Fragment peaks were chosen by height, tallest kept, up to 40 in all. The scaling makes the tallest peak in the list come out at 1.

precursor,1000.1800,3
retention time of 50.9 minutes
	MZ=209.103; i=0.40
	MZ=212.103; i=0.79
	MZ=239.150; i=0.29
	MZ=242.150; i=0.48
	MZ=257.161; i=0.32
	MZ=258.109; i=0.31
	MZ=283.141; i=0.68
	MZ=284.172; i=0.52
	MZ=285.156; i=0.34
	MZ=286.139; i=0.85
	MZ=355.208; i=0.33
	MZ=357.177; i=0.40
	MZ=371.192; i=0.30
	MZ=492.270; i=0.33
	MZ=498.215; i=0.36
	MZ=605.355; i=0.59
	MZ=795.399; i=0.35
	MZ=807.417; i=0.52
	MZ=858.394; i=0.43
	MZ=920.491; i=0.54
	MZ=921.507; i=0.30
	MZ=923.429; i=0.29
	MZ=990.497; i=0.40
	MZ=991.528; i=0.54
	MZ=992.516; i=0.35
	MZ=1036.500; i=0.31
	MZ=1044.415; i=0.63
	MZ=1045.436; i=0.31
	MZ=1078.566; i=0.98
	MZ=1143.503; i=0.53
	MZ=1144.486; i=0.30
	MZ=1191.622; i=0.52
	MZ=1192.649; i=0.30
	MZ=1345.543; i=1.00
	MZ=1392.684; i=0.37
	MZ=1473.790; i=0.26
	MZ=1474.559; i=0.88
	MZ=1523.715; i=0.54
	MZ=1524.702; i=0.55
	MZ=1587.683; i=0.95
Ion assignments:
y11: 1345.543
y13: 1587.683
y8: 1044.415
y9: 1143.503
y14(2+): 858.394
int LEN: 357.177
y3: 498.215
Sequence: SILENLRSKIQKLESDVSAQMEYC[+57.0215]R selected as M+1 (very likely, 90%)
PTMs: carbamidomethylation on C24
Chemical formula: C126H213N37O43S2
Calculated monoisotopic mass: 2996.5059 Da
Backbone bonds with an ion: 6 of 24
From protein: Fibrinogen beta chain (FGB, P02675)
Residues: 200-224

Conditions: This sample is of Homo sapiens origin. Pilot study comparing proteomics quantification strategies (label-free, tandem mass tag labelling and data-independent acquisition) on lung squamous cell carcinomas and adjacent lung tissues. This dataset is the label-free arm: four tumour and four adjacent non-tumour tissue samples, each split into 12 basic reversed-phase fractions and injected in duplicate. The protease used was trypsin. Fragmentation: HCD.